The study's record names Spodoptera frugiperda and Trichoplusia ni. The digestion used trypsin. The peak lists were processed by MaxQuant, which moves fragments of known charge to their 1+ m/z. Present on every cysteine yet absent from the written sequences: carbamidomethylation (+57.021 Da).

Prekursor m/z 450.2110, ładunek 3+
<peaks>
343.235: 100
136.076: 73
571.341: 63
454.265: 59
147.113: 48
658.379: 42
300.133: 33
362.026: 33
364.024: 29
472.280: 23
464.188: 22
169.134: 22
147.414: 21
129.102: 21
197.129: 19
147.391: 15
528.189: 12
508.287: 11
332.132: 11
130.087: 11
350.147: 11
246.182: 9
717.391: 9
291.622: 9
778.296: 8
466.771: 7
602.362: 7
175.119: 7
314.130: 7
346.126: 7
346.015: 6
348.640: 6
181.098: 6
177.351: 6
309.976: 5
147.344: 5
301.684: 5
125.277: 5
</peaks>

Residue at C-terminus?
Lysine (K)

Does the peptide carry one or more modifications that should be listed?
Yes, the peptide carries oxidation on M1.

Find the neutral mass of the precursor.
1347.611 Da [(m/z − 1.00728) × 3].

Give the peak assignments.
ion	m/z
y1	147.113
y2	246.182
y3	343.235
y4	472.280
y5	571.341
y6	658.379
b4	528.189
b5^2	346.126
y1-18	129.102
y1-17	130.087
y4-18	454.265
b3-64	350.147
b4-64	464.188
int(PV-28)	169.134
int(PV)	197.129
immonium Y	136.076

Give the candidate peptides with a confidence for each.
M(+15.99)EHNYSVEPVK [secure, 99%]

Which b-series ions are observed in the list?
b4 and b5.

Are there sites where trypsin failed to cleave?
Zero.

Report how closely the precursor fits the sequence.
The expected m/z is 450.2116, making the error -1.3 ppm.